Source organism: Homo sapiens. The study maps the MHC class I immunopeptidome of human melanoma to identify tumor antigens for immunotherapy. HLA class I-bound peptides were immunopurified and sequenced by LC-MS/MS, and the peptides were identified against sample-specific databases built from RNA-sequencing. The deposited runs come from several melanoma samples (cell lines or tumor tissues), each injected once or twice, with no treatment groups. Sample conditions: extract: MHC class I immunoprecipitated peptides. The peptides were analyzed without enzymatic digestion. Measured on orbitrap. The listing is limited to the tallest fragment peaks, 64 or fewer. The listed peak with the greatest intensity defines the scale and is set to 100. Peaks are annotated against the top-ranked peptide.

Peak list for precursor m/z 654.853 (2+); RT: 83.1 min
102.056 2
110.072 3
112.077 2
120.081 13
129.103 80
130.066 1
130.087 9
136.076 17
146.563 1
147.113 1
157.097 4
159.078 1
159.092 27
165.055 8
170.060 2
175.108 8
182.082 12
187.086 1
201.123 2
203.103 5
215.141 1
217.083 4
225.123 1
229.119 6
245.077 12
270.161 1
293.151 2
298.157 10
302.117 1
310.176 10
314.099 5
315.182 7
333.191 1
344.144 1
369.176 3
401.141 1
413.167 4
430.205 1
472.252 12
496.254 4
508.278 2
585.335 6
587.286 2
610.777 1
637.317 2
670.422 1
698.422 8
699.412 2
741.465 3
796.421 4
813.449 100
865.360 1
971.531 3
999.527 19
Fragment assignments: 182.082 (y1 +Y), 310.176 (y2 +K), 496.254 (y3 +W), 472.252 (b4), 585.335 (b5 +L), 698.422 (b6 +L), 813.449 (b7 +D), 999.527 (b8 +W), 293.151 (y2-NH3), 796.421 (b7-NH3), 670.422 (a6), 971.531 (a8), 201.123 (internal LS), 229.119 (internal DL), 315.182 (internal WK), 136.076 (immonium Y), 159.092 (immonium W)
Likeliest peptide: RLSDLLDWKY [0.99]
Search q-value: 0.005
Source protein: Glycogen [starch] synthase, muscle (GYS1, P13807)
Residues: 591-600
Protein's organism: Homo sapiens
Order taken from the database: R1-D4